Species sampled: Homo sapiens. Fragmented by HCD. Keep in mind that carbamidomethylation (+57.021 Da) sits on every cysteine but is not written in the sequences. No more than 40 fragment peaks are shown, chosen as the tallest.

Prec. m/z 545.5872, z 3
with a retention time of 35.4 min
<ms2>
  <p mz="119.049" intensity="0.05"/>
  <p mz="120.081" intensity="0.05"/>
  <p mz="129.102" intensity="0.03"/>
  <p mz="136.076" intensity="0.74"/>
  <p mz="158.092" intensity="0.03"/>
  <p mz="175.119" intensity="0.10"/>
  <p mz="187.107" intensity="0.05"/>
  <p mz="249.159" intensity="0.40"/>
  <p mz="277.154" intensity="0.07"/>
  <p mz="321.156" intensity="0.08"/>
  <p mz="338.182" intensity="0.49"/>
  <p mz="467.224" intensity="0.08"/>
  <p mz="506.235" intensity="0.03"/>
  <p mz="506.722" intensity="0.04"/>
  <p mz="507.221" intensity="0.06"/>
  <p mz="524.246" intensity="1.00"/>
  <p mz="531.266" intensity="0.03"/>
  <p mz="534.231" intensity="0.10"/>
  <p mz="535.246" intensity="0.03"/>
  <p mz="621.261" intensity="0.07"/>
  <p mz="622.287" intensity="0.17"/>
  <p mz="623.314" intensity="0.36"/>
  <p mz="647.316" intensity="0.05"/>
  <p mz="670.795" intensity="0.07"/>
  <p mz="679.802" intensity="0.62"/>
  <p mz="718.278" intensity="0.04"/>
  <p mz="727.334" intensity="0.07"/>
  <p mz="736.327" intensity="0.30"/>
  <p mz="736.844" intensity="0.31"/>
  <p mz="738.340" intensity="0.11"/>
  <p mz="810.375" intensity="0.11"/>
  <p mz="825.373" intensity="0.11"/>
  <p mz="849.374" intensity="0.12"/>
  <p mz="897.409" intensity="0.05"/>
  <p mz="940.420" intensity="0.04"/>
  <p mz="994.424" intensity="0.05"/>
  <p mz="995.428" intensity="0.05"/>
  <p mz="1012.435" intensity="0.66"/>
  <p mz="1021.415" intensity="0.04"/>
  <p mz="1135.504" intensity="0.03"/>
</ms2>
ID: EYVRFDSDVGEYR
Certainty: very strong
Mods: none
Chemical formula: C72H103N19O25
Monoisotopic mass: 1633.7372 Da
Precursor mass error: +1.5 ppm
Precursor neutral mass: 1633.740 Da
Residues the ladder does not order: E1-V3, R4-D6
Peak assignments:
* 120.081 = Imm-F
* 136.076 = Imm-Y
* 158.092 = y1-NH3
* 175.119 = y1
* 321.156 = y2-NH3
* 338.182 = y2
* 467.224 = y3
* 506.235 = y4-H2O
* 506.722 = b8^2
* 507.221 = y4-NH3
* 524.246 = y4
* 622.287 = y10^2
* 623.314 = y5
* 738.340 = y6
* 810.375 = b6
* 825.373 = y7
* 897.409 = b7
* 994.424 = b8-H2O
* 995.428 = b8-H2O iso1
* 1012.435 = b8